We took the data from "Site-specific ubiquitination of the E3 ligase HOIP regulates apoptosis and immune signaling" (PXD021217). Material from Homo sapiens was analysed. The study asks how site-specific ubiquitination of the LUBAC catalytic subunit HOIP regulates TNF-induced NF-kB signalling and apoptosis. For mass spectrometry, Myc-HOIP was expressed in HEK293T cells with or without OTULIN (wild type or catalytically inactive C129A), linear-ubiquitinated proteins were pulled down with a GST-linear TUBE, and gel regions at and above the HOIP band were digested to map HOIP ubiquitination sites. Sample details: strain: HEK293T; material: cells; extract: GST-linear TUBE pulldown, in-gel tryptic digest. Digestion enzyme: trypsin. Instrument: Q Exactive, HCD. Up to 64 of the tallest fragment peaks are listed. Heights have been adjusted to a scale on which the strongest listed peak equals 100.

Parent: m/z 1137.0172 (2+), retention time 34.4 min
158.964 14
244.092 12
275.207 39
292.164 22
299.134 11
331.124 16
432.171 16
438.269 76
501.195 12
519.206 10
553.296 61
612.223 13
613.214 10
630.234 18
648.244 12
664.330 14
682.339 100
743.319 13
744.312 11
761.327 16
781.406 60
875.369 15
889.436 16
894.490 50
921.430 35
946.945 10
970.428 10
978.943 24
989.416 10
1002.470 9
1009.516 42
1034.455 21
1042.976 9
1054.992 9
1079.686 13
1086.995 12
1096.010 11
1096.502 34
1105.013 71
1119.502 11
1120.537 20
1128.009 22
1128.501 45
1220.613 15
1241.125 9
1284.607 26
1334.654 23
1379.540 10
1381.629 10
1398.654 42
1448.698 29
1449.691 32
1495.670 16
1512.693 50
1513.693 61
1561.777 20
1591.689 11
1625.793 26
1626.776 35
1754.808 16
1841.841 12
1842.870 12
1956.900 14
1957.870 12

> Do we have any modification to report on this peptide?
Yes, it bears deamidation on N4 and oxidation on M10.

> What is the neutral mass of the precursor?
Computed: 2272.020 Da. Method: (m/z − 1.00728) × 2.

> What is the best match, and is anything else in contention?
TSQN[Deamidated]SELNNM[Oxidation]QDLVEDYKK [near certain, 99%]

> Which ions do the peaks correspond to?
682.339  y5
438.269  y3
1105.013  parent-CH4SO++
553.296  y4
1513.693  y12 M+1
781.406  y6
1512.693  y12
894.490  y7
1128.501  parent-NH3++
1398.654  y11
1009.516  y8
275.207  y2
921.430  y15++
1449.691  y12-CH4SO M+1
1448.698  y12-CH4SO
1625.793  y13
1284.607  y10
978.943  y16++
1334.654  y11-CH4SO
292.164  YK internal
1128.009  parent-H2O++
1034.455  y17-NH3++
1120.537  y9-NH3
1561.777  y13-CH4SO
630.234  b6-H2O
1495.670  y12-NH3
331.124  SQN[Deamidated] internal
432.171  b4
1754.808  y14
761.327  b7
889.436  y15-CH4SO++
1220.613  y10-CH4SO
875.369  b8
1956.900  y16
664.330  y5-H2O
743.319  b7-H2O
501.195  b5-H2O
244.092  QN[Deamidated] internal
648.244  b6
1841.841  y15
299.134  b3-H2O
1591.689  b14
989.416  b9
946.945  y16-CH4SO++
1381.629  y11-NH3
519.206  b5
970.428  y16-NH3++
1379.540  b12
1042.976  y17++

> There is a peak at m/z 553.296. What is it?
mz=553.296; ion=y4; description=the last 4 residues (DYKK), charge 1+

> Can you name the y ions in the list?
y2, y3, y4, y5, y6, y7, y8, y10, y11, y12, y13, y14, y15, y16 and y17.

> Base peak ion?
The peak at m/z 682.339 is y5: the last 5 residues (EDYKK), charge 1+.

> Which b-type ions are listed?
b4, b5, b6, b7, b8, b9, b12 and b14.